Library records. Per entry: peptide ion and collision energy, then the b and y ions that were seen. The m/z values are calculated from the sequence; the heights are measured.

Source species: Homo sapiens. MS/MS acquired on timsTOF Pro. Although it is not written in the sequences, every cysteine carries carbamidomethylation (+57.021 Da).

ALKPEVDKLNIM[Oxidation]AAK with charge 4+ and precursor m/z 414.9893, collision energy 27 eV
218.150	58	y2
289.187	82	y3
410.276	86	b4
436.222	62	y4
441.258	100	b8(2+)
510.281	59	y9(2+)
539.319	89	b5
549.307	63	y5
624.337	17	y11(2+)
663.349	62	y6
753.414	47	b7
776.433	88	y7
881.509	72	b8
1019.555	45	y9

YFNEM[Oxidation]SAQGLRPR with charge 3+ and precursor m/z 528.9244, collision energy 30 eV
272.172	51	y2
311.139	44	b2
363.722	76	y6(2+)
399.241	49	y7(2+)
425.182	42	b3
428.273	38	y3
442.757	100	y8(2+)
516.274	85	y9(2+)
541.357	31	y4
580.796	25	y10(2+)
598.378	27	y5
637.817	57	y11(2+)
657.301	36	b11(2+)
711.351	41	y12(2+)
726.437	24	y6
788.292	17	b6
797.474	48	y7
884.506	10	y8

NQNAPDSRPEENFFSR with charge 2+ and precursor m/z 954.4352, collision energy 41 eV
428.189	69	b4
640.269	72	b6
670.331	76	y5
799.373	52	y6
883.402	100	b8
1025.469	34	y8
1268.602	40	y10
1352.583	43	b12